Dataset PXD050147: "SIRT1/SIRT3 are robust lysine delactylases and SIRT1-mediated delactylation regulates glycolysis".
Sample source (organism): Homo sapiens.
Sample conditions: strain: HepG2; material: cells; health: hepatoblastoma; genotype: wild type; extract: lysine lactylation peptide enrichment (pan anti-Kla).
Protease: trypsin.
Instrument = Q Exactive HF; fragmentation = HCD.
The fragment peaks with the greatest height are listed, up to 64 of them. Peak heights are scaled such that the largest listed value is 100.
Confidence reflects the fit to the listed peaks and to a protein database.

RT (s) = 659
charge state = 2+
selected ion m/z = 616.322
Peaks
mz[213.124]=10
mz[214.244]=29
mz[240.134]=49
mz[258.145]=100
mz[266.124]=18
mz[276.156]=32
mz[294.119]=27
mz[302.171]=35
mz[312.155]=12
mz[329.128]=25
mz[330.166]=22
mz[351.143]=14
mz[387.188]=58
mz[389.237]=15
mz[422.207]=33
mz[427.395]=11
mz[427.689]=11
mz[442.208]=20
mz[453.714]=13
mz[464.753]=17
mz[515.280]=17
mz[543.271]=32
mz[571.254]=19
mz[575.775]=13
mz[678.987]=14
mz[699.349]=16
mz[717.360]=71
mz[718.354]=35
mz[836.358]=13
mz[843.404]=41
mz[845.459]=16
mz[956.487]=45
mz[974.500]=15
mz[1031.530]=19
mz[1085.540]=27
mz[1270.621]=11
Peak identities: 240.134 (b2-H2O) | 258.145 (b2) | 276.156 (y2) | 329.128 (internal PC[+57.0215]A) | 387.188 (b3) | 389.237 (y3) | 422.207 (b7^2) | 515.280 (b4) | 543.271 (b9^2) | 571.254 (internal PC[+57.0215]ALE) | 699.349 (y6-H2O) | 717.360 (y6) | 843.404 (b7) | 845.459 (y7) | 956.487 (b8) | 974.500 (y8) | 1031.530 (y9) | 1085.540 (b9)
Ranking:
  K[+72.0211]GEKPC[+57.0215]ALEK - 0.90
Modifications: lactylation on K1 and carbamidomethylation on C6; Molecular formula: C52H90N14O18S; Bond coverage: 7 of 9; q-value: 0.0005; Source protein: Transcriptional regulator ATRX (ATRX, P46100); Protein positions: 445-454; Protein's organism: Homo sapiens; Order not fixed by the main ion series: P5-A7